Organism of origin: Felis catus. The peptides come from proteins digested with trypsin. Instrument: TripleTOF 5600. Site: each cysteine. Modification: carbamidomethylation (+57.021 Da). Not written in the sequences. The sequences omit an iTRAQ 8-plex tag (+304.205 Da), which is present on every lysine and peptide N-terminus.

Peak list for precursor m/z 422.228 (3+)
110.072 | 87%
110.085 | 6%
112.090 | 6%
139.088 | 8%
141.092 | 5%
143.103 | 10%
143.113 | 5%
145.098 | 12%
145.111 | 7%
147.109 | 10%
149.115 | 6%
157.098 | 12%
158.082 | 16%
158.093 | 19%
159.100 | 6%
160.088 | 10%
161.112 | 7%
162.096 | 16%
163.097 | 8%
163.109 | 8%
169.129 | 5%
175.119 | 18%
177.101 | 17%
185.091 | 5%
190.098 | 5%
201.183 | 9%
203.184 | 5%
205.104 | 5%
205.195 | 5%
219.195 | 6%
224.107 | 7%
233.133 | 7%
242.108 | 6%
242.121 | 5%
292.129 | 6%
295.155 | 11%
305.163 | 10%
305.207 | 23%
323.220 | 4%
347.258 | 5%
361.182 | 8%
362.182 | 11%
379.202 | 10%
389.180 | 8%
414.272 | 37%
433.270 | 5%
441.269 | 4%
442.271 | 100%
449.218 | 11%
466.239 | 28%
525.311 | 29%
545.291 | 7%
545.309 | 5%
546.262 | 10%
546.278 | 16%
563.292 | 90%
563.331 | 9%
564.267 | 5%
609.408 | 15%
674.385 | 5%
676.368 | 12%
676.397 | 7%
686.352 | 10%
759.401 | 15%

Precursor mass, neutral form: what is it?
1263.662 Da, the result of (m/z minus 1.00728) times 3.

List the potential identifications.
1) HM(+15.99)LPSGFR, 99%

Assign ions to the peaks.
{"Imm-H": 110.072, "internal PS-28": 157.098, "y1-17": 158.093, "y1": 175.119, "internal PS": 185.091, "internal SGF": 292.129, "b2(2+)": 295.155, "y2-17": 305.163, "y3-17": 362.182, "y3": 379.202, "internal PSGF": 389.180, "a1": 414.272, "b1": 442.271, "y4-17": 449.218, "y4": 466.239, "y5-18": 545.291, "y5-17": 546.262, "y5": 563.292, "a3": 674.385, "y6": 676.368}